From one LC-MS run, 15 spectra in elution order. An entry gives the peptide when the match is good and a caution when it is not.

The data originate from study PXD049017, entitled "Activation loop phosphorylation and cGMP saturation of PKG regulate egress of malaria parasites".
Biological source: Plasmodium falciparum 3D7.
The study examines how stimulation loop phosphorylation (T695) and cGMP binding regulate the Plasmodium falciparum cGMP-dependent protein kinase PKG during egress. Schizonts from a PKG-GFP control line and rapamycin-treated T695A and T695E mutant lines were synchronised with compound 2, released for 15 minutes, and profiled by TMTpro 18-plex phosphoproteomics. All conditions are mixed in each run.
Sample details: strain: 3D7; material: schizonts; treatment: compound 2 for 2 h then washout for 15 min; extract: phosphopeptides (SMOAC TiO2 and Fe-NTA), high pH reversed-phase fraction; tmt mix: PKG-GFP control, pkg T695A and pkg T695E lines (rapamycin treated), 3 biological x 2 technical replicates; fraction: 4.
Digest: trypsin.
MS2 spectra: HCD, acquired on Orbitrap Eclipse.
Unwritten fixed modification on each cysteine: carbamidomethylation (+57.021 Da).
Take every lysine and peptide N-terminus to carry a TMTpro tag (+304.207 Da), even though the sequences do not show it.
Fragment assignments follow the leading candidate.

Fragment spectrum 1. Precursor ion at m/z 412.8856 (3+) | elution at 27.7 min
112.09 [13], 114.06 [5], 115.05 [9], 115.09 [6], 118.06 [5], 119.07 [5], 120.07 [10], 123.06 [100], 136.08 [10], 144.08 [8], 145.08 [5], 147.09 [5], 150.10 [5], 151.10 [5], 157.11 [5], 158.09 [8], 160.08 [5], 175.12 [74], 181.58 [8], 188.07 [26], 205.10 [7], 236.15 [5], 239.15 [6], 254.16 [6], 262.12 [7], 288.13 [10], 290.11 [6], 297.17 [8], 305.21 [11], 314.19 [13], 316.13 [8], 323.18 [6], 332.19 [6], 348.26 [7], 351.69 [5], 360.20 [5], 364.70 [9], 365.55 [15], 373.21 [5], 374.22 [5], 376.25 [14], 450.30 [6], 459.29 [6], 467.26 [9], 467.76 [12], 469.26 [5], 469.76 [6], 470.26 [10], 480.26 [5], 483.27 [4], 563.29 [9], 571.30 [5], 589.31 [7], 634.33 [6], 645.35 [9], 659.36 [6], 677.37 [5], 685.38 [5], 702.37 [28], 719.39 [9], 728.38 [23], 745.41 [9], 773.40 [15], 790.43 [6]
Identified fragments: 175.12 y1+ +R | 376.25 b1+ +A | 157.11 y1-H2O+ | 158.09 y1-NH3+ | 314.19 y2-NH3+ | 459.29 b2-H2O+ | 348.26 a1+ | 112.09 imm R-NH3 | 136.08 imm Y | 305.21 whole tag
Call: ATS[Phospho]YVRR [40%] / AT[Phospho]SYVRR [35%] / ATSY[Phospho]VRR [10%]
The peaks do not settle the modification site.

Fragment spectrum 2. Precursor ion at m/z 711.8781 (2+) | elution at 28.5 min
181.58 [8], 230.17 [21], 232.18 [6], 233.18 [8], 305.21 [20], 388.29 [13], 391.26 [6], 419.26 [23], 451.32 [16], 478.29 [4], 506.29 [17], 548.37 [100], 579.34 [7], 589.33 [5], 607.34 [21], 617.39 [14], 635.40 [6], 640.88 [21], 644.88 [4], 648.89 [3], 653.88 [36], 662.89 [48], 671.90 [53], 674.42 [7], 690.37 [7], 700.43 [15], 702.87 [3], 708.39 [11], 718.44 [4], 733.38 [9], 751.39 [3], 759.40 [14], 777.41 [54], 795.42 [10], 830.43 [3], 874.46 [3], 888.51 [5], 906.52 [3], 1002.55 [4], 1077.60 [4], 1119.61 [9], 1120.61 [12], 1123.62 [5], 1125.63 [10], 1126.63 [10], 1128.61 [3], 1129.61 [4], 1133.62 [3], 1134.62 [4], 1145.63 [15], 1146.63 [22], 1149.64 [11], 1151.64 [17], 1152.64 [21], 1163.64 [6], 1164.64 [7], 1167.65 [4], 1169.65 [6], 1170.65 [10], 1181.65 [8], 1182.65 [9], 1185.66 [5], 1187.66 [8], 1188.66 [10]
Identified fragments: 451.32 y1+ +K | 548.37 y2+ +P | 419.26 b1+ +N | 506.29 b2+ +S | 607.34 b3+ +T | 708.39 b4+ +T | 617.39 y3-H3PO4+ | 718.44 y4-H3PO4+ | 906.52 y6-H3PO4+ | 589.33 b3-H2O+ | 690.37 b4-H2O+ | 777.41 b5-H3PO4+ | 874.46 b6-H3PO4+ | 391.26 a1+ | 478.29 a2+ | 579.34 a3+ | 662.89 p-H3PO4++ | 702.87 p-H2O++ | 305.21 whole tag
Call: NSTTS[Phospho]PK [95%]
Intensity explained: 44%
Cleavages seen: 6 of 6

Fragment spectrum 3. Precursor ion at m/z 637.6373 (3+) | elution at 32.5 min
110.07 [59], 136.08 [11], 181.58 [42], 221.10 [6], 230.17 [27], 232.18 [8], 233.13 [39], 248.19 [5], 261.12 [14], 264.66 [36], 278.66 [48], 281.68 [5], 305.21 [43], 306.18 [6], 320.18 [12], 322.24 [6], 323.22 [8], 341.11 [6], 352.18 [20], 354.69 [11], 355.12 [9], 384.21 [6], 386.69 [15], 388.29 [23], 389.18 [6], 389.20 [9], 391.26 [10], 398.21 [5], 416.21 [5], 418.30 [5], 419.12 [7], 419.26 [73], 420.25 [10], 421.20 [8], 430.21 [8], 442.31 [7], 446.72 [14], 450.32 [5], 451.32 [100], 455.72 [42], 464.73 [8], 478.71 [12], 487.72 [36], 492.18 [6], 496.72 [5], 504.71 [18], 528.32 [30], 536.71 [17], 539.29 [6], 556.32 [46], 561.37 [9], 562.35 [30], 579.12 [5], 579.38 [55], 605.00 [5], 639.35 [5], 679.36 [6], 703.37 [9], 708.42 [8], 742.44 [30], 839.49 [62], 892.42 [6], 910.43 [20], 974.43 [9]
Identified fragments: 451.32 y1+ +K | 579.38 y2+ +Q | 742.44 y3+ +Y | 839.49 y4+ +P | 420.25 y4++ | 419.26 b1+ +N | 556.32 b2+ +H | 278.66 b2++ | 352.18 b3++ +M[Oxidation] | 536.71 b6++ +S[Phospho]SD | 561.37 y2-H2O+ | 562.35 y2-NH3+ | 281.68 y2-NH3++ | 539.29 b2-NH3+ | 639.35 b3-CH4SO+ | 386.69 b4-H3PO4++ | 430.21 b5-H3PO4++ | 974.43 b6-H3PO4+ | 487.72 b6-H3PO4++ | 391.26 a1+ | 528.32 a2+ | 233.13 PY-CO internal | 261.12 PY internal | 389.18 PYQ internal | 110.07 imm H | 136.08 imm Y | 305.21 whole tag
Call: NHM[Oxidation]S[Phospho]SDPYQK [95%]
Intensity explained: 65%
Cleavages seen: 7 of 9

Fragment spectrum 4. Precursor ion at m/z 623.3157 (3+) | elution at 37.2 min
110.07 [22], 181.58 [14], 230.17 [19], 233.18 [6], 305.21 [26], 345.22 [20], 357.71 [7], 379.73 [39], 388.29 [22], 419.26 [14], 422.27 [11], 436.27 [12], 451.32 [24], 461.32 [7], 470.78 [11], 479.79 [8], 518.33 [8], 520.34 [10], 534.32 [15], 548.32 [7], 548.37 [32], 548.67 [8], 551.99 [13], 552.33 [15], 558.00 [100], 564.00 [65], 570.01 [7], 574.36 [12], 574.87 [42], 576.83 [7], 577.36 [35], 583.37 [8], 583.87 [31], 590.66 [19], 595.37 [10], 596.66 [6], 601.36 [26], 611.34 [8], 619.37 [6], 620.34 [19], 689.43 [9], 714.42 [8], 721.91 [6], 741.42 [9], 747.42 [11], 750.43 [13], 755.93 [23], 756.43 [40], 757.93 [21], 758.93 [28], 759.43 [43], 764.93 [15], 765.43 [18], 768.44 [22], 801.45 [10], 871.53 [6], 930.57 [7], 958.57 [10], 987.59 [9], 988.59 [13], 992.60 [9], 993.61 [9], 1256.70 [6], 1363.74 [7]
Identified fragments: 451.32 y1+ +K | 461.32 b1+ +R | 689.43 b3+ +VE | 345.22 b3++ | 520.34 y2-H3PO4+ | 577.36 y3-H3PO4+ | 714.42 y4-H3PO4+ | 357.71 y4-H3PO4++ | 801.45 y5-H3PO4+ | 379.73 b4-H3PO4++ | 871.53 b5-H3PO4+ | 436.27 b5-H3PO4++ | 958.57 b6-H3PO4+ | 479.79 b6-H3PO4++ | 548.32 b7-H3PO4++ | 576.83 b8-H3PO4++ | 590.66 p-H3PO4+++ | 110.07 imm H | 305.21 whole tag
Call: RVES[Phospho]ISHGS[Phospho]K [99%]
Intensity explained: 25%
Cleavages seen: 3 of 9

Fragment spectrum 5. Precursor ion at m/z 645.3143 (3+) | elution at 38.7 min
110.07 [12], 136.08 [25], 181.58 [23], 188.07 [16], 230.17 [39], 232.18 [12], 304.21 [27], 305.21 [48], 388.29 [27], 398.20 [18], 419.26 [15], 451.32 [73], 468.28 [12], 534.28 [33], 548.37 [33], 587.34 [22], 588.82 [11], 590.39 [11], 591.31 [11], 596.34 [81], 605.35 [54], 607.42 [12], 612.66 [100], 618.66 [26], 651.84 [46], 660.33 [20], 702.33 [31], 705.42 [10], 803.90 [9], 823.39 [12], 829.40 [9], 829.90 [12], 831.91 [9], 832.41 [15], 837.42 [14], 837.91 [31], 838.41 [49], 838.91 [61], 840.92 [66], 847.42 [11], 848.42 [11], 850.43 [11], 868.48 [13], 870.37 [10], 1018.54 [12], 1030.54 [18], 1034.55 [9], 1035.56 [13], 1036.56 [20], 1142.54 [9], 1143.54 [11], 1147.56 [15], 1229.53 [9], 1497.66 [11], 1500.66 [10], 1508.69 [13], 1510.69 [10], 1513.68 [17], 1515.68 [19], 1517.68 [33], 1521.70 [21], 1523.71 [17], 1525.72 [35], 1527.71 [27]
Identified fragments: 451.32 y1+ +K | 607.42 y2+ +R | 304.21 y2++ | 588.82 y6++ | 1515.68 y9+ +DGS[Phospho] | 419.26 b1+ +N | 534.28 b2+ +D | 591.31 b3+ +G | 590.39 y2-NH3+ | 705.42 y3-NH3+ | 868.48 y4-NH3+ | 651.84 y8-H3PO4++ | 1497.66 y9-H2O+ | 660.33 b4-H3PO4+ | 823.39 b5-H3PO4+ | 1229.53 b8-H3PO4+ | 612.66 p-H3PO4+++ | 136.08 imm Y | 305.21 whole tag
Call: NDGS[Phospho]YQYDRK [99%]
Intensity explained: 33%
Cleavages seen: 6 of 9

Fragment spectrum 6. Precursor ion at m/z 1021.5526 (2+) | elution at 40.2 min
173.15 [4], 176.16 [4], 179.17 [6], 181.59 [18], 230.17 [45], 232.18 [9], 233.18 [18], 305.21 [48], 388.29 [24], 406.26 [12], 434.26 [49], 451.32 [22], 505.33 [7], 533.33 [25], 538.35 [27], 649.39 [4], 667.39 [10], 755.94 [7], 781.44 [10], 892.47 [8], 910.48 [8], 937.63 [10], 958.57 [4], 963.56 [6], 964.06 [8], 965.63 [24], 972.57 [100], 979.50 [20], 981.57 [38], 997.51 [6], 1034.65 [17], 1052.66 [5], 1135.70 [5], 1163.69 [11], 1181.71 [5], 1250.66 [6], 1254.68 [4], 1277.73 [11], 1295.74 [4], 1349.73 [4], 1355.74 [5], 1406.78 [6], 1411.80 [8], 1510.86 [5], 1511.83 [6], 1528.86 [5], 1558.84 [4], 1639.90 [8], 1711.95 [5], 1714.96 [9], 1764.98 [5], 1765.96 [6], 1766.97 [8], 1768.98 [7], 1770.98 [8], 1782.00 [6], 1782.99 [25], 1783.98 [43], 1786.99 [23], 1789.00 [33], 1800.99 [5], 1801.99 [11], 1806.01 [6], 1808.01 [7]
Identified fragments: 451.32 y1+ +K | 538.35 y2+ +S | 667.39 y3+ +E | 781.44 y4+ +N | 910.48 y5+ +E | 434.26 b1+ +E | 533.33 b2+ +V | 965.63 b3+ +K | 649.39 y3-H2O+ | 892.47 y5-H2O+ | 979.50 y6-H3PO4+ | 1411.80 y7-H3PO4+ | 755.94 y8-H3PO4++ | 1034.65 b4-H3PO4+ | 1163.69 b5-H3PO4+ | 1277.73 b6-H3PO4+ | 1406.78 b7-H3PO4+ | 406.26 a1+ | 505.33 a2+ | 937.63 a3+ | 972.57 p-H3PO4++ | 305.21 whole tag
Call: EVKS[Phospho]ENESK [99%]
Intensity explained: 49%
Cleavages seen: 8 of 8

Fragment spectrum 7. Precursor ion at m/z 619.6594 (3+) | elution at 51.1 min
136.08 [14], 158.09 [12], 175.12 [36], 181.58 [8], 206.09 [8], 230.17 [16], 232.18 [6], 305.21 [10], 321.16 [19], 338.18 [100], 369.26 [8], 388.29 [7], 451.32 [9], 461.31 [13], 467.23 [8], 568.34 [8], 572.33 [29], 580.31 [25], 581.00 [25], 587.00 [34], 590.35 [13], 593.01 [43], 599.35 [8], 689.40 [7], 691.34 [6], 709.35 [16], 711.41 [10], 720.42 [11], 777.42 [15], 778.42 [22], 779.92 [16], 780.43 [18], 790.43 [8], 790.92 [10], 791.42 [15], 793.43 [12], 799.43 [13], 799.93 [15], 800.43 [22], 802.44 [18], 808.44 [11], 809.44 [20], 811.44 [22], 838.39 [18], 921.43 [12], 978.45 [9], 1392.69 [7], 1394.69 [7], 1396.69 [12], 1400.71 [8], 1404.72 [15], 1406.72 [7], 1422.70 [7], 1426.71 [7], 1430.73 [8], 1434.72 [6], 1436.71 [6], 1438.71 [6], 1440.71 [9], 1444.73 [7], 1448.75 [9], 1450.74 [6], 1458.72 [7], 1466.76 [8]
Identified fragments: 175.12 y1+ +R | 338.18 y2+ +Y | 467.23 y3+ +E | 580.31 y4+ +I | 709.35 y5+ +E | 838.39 y6+ +E | 369.26 b1++ +K | 158.09 y1-NH3+ | 321.16 y2-NH3+ | 691.34 y5-H2O+ | 921.43 y7-H3PO4+ | 461.31 b3-H3PO4++ | 590.35 b5-H3PO4++ | 711.41 b7-H3PO4++ | 587.00 p-H3PO4+++ | 136.08 imm Y | 305.21 whole tag
Call: KTT[Phospho]EEIEYR [95%] / KT[Phospho]TEEIEYR [5%]
The peaks do not settle the modification site.
Intensity explained: 38%
Cleavages seen: 7 of 8

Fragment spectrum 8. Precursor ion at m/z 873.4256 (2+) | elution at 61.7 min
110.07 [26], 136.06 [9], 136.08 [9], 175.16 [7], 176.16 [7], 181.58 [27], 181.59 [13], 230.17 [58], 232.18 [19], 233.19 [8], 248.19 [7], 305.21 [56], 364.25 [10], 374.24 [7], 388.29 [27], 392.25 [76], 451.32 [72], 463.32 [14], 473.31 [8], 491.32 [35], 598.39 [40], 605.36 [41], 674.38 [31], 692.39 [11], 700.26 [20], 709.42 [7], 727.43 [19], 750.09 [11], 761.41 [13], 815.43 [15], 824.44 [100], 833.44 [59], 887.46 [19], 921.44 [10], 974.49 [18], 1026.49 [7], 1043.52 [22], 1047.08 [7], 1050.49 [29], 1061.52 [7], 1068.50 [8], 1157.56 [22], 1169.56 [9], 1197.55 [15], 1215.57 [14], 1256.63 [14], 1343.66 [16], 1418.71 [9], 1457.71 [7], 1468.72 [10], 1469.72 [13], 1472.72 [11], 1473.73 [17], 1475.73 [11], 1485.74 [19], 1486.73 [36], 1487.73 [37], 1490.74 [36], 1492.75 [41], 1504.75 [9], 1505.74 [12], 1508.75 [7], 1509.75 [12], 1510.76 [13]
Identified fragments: 451.32 y1+ +K | 598.39 y2+ +F | 727.43 y3+ +E | 887.46 y4+ +C | 392.25 b1+ +S | 491.32 b2+ +V | 605.36 b3+ +N | 692.39 b4+ +S | 709.42 y3-H2O+ | 1043.52 y6-H3PO4+ | 1157.56 y7-H3PO4+ | 1256.63 y8-H3PO4+ | 473.31 b2-H2O+ | 674.38 b4-H2O+ | 761.41 b5-H3PO4+ | 921.44 b6-H3PO4+ | 1050.49 b7-H3PO4+ | 1197.55 b8-H3PO4+ | 364.25 a1+ | 463.32 a2+ | 824.44 p-H3PO4++ | 305.21 whole tag
Call: SVNSS[Phospho]CEFK [60%] / SVNS[Phospho]SCEFK [35%]
The peaks do not settle the modification site.

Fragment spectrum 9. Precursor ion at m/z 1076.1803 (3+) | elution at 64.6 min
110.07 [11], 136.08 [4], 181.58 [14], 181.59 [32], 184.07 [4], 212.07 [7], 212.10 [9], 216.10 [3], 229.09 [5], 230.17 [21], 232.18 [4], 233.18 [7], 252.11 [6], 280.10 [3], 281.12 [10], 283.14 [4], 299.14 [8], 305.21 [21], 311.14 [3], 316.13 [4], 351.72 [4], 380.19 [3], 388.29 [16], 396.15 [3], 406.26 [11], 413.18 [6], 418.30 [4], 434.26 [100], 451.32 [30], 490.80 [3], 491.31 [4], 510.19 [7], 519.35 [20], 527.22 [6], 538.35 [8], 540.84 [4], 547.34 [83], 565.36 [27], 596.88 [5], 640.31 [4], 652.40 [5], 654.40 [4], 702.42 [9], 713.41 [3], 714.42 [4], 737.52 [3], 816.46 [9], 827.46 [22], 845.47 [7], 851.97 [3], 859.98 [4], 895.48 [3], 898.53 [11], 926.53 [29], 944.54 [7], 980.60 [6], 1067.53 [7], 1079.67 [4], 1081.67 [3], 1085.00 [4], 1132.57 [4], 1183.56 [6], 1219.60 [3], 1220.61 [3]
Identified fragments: 451.32 y1+ +K | 565.36 y2+ +N | 702.42 y3+ +H | 351.72 y3++ | 816.46 y4+ +N | 1132.57 y7+ +SND | 1219.60 y8+ +S | 434.26 b1+ +E | 547.34 b2+ +I | 845.47 b5+ +PSN | 944.54 b6+ +V | 713.41 b4-H2O+ | 827.46 b5-H2O+ | 926.53 b6-H2O+ | 406.26 a1+ | 519.35 a2+ | 212.10 PN internal | 216.10 TN internal | 229.09 NN internal | 252.11 NH internal | 281.12 PSN-H2O internal | 299.14 PSN internal | 110.07 imm H | 305.21 whole tag | 1220.61 y8+ iso1
Call: EIPSNVPNS[Phospho]NNLTNESSNDNHNK [55%] / EIPSNVPNSNNLT[Phospho]NESSNDNHNK [30%]
The peaks do not settle the modification site.

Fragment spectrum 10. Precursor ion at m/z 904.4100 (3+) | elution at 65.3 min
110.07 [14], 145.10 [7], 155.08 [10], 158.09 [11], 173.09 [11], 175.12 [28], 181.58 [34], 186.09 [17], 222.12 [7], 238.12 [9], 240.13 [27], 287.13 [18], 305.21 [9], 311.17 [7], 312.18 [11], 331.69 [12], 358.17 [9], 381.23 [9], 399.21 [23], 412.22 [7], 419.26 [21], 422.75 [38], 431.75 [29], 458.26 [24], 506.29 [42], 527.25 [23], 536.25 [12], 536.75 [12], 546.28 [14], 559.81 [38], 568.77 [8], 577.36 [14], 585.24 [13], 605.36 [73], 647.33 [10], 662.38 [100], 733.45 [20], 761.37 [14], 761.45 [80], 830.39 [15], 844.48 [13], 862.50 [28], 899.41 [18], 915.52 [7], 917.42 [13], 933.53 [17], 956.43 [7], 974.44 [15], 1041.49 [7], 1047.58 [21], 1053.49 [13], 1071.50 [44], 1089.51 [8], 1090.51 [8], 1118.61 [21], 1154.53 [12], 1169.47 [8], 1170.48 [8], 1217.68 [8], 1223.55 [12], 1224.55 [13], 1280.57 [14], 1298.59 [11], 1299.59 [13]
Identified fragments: 175.12 y1+ +R | 312.18 y2+ +H | 399.21 y3+ +S | 546.28 y4+ +F | 647.33 y5+ +T | 761.37 y6+ +N | 1169.47 y10+ | 585.24 y10++ | 419.26 b1+ +N | 506.29 b2+ +S | 605.36 b3+ +V | 662.38 b4+ +G | 761.45 b5+ +V | 862.50 b6+ +T | 933.53 b7+ +A | 1047.58 b8+ +N | 1118.61 b9+ +A | 1217.68 b10+ +V | 158.09 y1-NH3+ | 830.39 y7-H3PO4+ | 917.42 y8-H3PO4+ | 974.44 y9-H3PO4+ | 1071.50 y10-H3PO4+ | 536.25 y10-H3PO4++ | 844.48 b6-H2O+ | 915.52 b7-H2O+ | 577.36 a3+ | 733.45 a5+ | 145.10 TA-CO internal | 155.08 PG internal | 173.09 TA internal | 186.09 AN internal | 287.13 TAN internal | 358.17 TANA internal | 110.07 imm H | 305.21 whole tag | 536.75 y10-H3PO4++ iso1 | 1170.48 y10+ iso1
Call: NSVGVTANAVGST[Phospho]PGSS[Phospho]NTFSHR [80%] / NSVGVTANAVGS[Phospho]TPGSS[Phospho]NTFSHR [10%]
The peaks do not settle the modification site.

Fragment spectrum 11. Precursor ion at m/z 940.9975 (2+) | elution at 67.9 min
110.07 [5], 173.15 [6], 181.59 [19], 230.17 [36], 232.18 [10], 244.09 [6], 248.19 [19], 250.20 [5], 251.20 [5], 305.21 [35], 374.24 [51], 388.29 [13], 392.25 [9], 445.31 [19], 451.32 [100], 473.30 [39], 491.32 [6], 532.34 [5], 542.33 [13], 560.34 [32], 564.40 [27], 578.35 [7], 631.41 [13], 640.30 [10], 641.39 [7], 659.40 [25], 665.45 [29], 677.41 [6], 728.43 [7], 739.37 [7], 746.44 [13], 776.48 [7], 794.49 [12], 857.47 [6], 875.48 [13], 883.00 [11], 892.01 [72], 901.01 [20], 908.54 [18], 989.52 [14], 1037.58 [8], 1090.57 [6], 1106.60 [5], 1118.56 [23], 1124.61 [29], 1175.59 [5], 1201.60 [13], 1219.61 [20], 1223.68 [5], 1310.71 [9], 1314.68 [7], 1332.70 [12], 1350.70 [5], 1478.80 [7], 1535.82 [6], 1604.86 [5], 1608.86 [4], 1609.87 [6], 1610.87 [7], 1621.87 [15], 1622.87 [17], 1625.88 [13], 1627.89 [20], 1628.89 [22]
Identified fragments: 451.32 y1+ +K | 564.40 y2+ +I | 665.45 y3+ +T | 794.49 y4+ +E | 908.54 y5+ +N | 1037.58 y6+ +E | 1124.61 y7+ +S | 1223.68 y8+ +V | 1310.71 y9+ +S | 776.48 y4-H2O+ | 1106.60 y7-H2O+ | 473.30 b2-H3PO4+ | 560.34 b3-H3PO4+ | 640.30 b3-H2O+ | 659.40 b4-H3PO4+ | 739.37 b4-H2O+ | 746.44 b5-H3PO4+ | 875.48 b6-H3PO4+ | 989.52 b7-H3PO4+ | 1118.56 b8-H3PO4+ | 1219.61 b9-H3PO4+ | 1332.70 b10-H3PO4+ | 892.01 p-H3PO4++ | 244.09 EN internal | 305.21 whole tag
Call: S[Phospho]VSVSENETIK [95%]
Intensity explained: 56%
Cleavages seen: 9 of 10

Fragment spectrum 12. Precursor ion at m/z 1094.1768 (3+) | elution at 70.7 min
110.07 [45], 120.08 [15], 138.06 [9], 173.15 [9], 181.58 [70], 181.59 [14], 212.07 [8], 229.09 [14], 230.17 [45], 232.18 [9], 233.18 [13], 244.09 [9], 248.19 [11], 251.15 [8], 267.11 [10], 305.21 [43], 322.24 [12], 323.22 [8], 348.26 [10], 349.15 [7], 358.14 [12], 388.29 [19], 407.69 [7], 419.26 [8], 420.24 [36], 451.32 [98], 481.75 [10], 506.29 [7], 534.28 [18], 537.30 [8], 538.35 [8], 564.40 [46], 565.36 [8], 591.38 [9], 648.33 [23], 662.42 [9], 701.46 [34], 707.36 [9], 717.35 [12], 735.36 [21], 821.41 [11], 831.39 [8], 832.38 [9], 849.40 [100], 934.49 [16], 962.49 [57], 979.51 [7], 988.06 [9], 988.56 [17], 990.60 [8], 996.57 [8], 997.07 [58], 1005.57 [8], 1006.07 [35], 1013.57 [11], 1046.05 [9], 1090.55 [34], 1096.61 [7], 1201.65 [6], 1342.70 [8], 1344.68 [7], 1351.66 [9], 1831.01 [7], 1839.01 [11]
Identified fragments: 451.32 y1+ +K | 564.40 y2+ +L | 701.46 y3+ +H | 420.24 b1+ +D | 534.28 b2+ +N | 648.33 b3+ +N | 735.36 b4+ +S | 849.40 b5+ +N | 962.49 b6+ +I | 1090.55 b7+ +Q | 1351.66 b9+ +FN | 1013.57 y6-H3PO4+ | 1201.65 y8-H3PO4+ | 717.35 b4-H2O+ | 831.39 b5-H2O+ | 832.38 b5-NH3+ | 506.29 a2+ | 707.36 a4+ | 821.41 a5+ | 934.49 a6+ | 229.09 NN internal | 244.09 NE internal | 251.15 HL internal | 267.11 EH internal | 358.14 NNE internal | 110.07 imm H | 120.08 imm F | 305.21 whole tag
Call: DNNSNIQFNNENICSTS[Phospho]NEHLK [80%] / DNNSNIQFNNENICS[Phospho]TSNEHLK [15%] / DNNSNIQFNNENICST[Phospho]SNEHLK [5%]
The peaks do not settle the modification site.

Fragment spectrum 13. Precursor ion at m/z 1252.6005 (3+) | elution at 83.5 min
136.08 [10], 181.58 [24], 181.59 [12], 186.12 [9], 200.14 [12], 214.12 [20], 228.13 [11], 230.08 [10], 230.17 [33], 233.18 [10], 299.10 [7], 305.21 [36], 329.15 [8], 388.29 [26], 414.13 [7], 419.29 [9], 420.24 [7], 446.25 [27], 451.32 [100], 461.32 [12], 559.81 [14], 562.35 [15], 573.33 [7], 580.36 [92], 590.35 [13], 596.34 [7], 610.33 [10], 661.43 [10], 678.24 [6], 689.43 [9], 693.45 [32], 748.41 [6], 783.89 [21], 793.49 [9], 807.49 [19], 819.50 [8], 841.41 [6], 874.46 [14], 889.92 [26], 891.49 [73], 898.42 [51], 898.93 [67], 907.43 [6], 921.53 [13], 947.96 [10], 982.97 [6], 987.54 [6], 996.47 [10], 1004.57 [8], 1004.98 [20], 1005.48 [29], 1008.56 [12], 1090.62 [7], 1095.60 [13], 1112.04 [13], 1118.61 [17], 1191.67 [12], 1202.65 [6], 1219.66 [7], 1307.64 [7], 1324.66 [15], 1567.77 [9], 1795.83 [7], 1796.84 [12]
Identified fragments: 451.32 y1+ +K | 580.36 y2+ +E | 693.45 y3+ +I | 807.49 y4+ +N | 921.53 y5+ +N | 1008.56 y6+ +S | 1095.60 y7+ +S | 461.32 b1+ +R | 590.35 b2+ +E | 689.43 b3+ +V | 891.49 b5+ +SD | 446.25 b5++ | 1004.57 b6+ +L | 1118.61 b7+ +N | 559.81 b7++ | 1219.66 b8+ +T | 610.33 b8++ | 562.35 y2-H2O+ | 573.33 b2-NH3+ | 874.46 b5-NH3+ | 987.54 b6-NH3+ | 783.89 b11-H3PO4++ | 1795.83 b13-H3PO4+ | 898.42 b13-H3PO4++ | 947.96 b14-H3PO4++ | 1004.98 b15-H3PO4++ | 661.43 a3+ | 1090.62 a7+ | 1191.67 a8+ | 186.12 VN-CO internal | 200.14 LN-CO internal | 214.12 VN internal | 228.13 LN internal | 230.08 DN internal | 329.15 NDV internal | 136.08 imm Y | 305.21 whole tag | 898.93 b13-H3PO4++ iso1 | 1005.48 b15-H3PO4++ iso1 | 1796.84 b13-H3PO4+ iso1
Call: REVSDLNTYS[Phospho]DNDVNVNINNSSNNIEK [99%]
Intensity explained: 76%
Cleavages seen: 14 of 26

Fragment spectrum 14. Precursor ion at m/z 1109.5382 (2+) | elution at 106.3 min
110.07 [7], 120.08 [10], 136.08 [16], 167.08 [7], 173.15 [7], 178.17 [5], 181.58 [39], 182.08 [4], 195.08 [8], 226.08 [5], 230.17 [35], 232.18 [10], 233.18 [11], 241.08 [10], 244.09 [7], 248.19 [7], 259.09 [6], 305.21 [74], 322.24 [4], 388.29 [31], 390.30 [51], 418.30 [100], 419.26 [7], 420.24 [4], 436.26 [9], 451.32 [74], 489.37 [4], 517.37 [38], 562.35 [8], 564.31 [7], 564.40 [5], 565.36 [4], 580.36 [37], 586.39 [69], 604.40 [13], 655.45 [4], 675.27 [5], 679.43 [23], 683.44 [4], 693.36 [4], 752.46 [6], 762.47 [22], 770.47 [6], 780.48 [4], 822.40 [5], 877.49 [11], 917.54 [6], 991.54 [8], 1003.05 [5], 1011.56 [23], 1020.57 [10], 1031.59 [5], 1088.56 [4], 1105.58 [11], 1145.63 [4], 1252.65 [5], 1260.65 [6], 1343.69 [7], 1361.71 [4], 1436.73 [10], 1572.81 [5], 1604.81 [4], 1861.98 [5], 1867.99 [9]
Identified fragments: 451.32 y1+ +K | 580.36 y2+ +E | 679.43 y3+ +V | 418.30 b1+ +I | 517.37 b2+ +V | 604.40 b3+ +S | 562.35 y2-H2O+ | 762.47 y4-H3PO4+ | 877.49 y5-H3PO4+ | 991.54 y6-H3PO4+ | 1105.58 y7-H3PO4+ | 1252.65 y8-H3PO4+ | 586.39 b3-H2O+ | 683.44 b4-H2O+ | 770.47 b5-H3PO4+ | 917.54 b6-H3PO4+ | 1031.59 b7-H3PO4+ | 1145.63 b8-H3PO4+ | 1260.65 b9-H3PO4+ | 390.30 a1+ | 489.37 a2+ | 120.08 imm F | 305.21 whole tag
Call: IVSPS[Phospho]FNNDT[Phospho]VEK [65%] / IVS[Phospho]PSFNNDT[Phospho]VEK [35%]
The peaks do not settle the modification site.

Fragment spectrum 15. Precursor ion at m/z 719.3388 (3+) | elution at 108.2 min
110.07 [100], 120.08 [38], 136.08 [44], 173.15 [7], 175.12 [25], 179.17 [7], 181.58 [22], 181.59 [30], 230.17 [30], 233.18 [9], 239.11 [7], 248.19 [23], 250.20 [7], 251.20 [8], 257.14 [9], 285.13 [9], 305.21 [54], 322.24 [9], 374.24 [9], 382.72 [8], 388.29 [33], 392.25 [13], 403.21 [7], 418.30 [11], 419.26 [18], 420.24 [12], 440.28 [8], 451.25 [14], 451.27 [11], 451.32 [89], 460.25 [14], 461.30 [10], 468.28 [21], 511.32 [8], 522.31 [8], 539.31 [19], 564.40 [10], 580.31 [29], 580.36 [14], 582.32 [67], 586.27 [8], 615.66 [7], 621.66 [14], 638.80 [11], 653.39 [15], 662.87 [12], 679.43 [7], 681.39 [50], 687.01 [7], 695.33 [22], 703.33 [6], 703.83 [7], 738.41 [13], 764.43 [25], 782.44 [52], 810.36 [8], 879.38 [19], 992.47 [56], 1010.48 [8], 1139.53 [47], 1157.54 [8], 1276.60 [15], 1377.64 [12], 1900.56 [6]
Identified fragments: 175.12 y1+ +R | 451.27 y3+ +YI | 580.31 y4+ +E | 695.33 y5+ +D | 810.36 y6+ +D | 468.28 b1+ +Y | 582.32 b2+ +N | 681.39 b3+ +V | 782.44 b4+ +T | 460.25 b5++ +H | 879.38 y7-H3PO4+ | 992.47 y8-H3PO4+ | 1139.53 y9-H3PO4+ | 1276.60 y10-H3PO4+ | 638.80 y10-H3PO4++ | 1377.64 y11-H3PO4+ | 764.43 b4-H2O+ | 451.25 b5-H2O++ | 440.28 a1+ | 653.39 a3+ | 239.11 TH internal | 257.14 HF-CO internal | 285.13 HF internal | 110.07 imm H | 120.08 imm F | 136.08 imm Y | 305.21 whole tag
Call: YNVTHFLS[Phospho]DDEYIR [99%]
Intensity explained: 60%
Cleavages seen: 10 of 13